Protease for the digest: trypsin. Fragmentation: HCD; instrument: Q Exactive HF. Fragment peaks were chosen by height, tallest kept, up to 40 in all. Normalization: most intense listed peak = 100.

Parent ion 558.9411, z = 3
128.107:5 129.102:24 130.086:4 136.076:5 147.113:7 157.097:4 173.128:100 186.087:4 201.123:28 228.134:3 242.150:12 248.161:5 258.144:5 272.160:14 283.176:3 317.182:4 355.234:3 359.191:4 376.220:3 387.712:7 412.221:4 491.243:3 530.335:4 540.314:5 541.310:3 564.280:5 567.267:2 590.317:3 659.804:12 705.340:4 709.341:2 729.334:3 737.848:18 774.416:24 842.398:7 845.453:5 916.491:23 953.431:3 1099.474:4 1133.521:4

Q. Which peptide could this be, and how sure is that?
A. SIGVGQYQHDVDQTK
Match confidence: 99%
Other candidates: none in contention

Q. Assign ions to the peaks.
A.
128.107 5 ?
129.102 24 y1-H2O
130.086 4 y1-NH3
136.076 5 Y immonium
147.113 7 y1
157.097 4 internal-GV
173.128 100 a2
186.087 4 internal-GQ
201.123 28 b2
228.134 3 ?
242.150 12 ?
248.161 5 y2
258.144 5 b3
272.160 14 ?
283.176 3 ?
317.182 4 ?
355.234 3 ?
359.191 4 y3-NH3
376.220 3 y3
387.712 7 ?
412.221 4 ?
491.243 3 y4
530.335 4 ?
540.314 5 ?
541.310 3 ?
564.280 5 ?
567.267 2 y9 2+
590.317 3 y5
659.804 12 y11 2+
705.340 4 y6
709.341 2 y12 2+
729.334 3 y13-NH3 2+
737.848 18 y13 2+
774.416 24 ?
842.398 7 y7
845.453 5 ?
916.491 23 ?
953.431 3 ?
1099.474 4 ?
1133.521 4 y9
Probable second peptide in the scan: TVAAPIMQTGK (2+, m/z 558.81): b3 (272.160); y5 (564.280); y7 (774.416); y8 (845.453); y9 (916.491)